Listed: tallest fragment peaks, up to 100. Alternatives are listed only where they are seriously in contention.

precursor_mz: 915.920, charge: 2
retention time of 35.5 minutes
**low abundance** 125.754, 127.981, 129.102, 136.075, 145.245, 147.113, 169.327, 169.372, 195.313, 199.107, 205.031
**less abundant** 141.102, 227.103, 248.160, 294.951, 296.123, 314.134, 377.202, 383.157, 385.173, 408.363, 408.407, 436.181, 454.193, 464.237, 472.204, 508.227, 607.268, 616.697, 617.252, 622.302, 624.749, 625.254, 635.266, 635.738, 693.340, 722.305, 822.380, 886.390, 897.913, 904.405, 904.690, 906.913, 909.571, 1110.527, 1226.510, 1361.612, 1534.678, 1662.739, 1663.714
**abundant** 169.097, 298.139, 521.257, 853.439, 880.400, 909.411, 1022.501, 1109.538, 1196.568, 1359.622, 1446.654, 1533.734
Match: APESSYSSISEATGSETK, probability 0.99
Chemical formula: C75H119N19O34
Calculated mass: 1829.8167 Da
Bonds covered: 17 of 17
Protein: Platelet-activating factor acetylhydrolase IB subunit beta (PAFAH1B1, P43034)
Species: Homo sapiens
Order not shown by the fragments: none
Annotated peaks:
129.102 → y1-H2O
136.075 → immonium Y
141.102 → a2
147.113 → y1
169.097 → b2
199.107 → int. PE-CO
227.103 → int. PE
248.160 → y2
296.123 → int. PES-H2O
298.139 → b3
314.134 → int. PES
377.202 → y3
385.173 → b4
454.193 → b5-H2O
464.237 → y4
472.204 → b5
521.257 → y5
607.268 → a6
617.252 → b6-H2O
622.302 → y6
635.266 → b6
693.340 → y7
722.305 → b7
822.380 → y8
880.400 → y17++
904.405 → b9-H2O
906.913 → p-H2O++
909.411 → y9
1022.501 → y10
1109.538 → y11
1196.568 → y12
1359.622 → y13
1446.654 → y14
1662.739 → y16

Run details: The sample material stems from Homo sapiens. Fragmentation method: HCD.